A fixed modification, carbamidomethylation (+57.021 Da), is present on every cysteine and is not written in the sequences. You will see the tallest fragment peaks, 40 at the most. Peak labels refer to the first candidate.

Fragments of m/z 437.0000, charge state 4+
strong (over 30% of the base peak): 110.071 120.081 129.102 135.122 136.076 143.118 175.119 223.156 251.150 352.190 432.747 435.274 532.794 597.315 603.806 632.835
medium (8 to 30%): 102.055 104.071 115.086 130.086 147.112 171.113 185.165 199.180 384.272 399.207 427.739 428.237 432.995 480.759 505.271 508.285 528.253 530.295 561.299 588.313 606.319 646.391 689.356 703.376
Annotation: 102.055 Imm-E, 120.081 b2-NH3 2+, 136.076 Imm-Y, 175.119 y1, 384.272 b3, 432.747 parent-NH3 4+, 432.995 parent-NH3 4+ 13C, 532.794 y8 2+, 588.313 y9-H2O 2+, 597.315 y9 2+, 632.835 y10 2+
Suggested sequence: VRKPAEAERYKLER
Confidence: 0.90
Next best: none
Molecular formula: C76H129N25O22 | Mass error: -2.0 ppm | Bond coverage: 5 of 13 | Protein's organism: Homo sapiens | Precursor neutral mass: 1743.971 Da | Stretches of unproven order: V1-K3, A7-E13

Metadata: The material is from Homo sapiens. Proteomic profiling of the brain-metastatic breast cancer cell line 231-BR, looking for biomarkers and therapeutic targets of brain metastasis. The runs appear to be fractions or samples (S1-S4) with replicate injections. enzyme=trypsin. The fragmentation method was HCD.